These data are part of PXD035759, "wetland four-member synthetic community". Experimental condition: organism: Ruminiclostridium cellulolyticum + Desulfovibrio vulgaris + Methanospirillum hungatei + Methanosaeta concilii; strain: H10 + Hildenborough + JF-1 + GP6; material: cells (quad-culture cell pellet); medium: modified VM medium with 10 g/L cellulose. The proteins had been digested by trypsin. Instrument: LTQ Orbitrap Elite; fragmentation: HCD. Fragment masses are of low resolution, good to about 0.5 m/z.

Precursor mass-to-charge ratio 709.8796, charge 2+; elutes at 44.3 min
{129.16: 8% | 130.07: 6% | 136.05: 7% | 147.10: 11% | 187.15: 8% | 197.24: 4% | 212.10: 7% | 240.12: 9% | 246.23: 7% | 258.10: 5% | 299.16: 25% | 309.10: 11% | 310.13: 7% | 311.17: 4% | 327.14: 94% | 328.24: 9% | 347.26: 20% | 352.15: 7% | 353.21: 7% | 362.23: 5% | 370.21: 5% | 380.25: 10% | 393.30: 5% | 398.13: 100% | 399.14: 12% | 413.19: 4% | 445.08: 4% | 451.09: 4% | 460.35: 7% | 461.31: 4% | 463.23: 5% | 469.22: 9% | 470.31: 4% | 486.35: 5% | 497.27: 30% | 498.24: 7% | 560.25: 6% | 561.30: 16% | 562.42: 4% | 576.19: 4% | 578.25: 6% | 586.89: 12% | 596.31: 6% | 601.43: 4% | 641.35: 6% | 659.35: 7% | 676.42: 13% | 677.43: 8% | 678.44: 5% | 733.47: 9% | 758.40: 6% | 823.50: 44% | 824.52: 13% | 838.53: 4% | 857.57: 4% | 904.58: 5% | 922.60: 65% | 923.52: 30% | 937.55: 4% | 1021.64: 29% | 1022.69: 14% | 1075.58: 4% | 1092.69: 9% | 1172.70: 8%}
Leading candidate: unidentified
Neutral mass: 1417.745 Da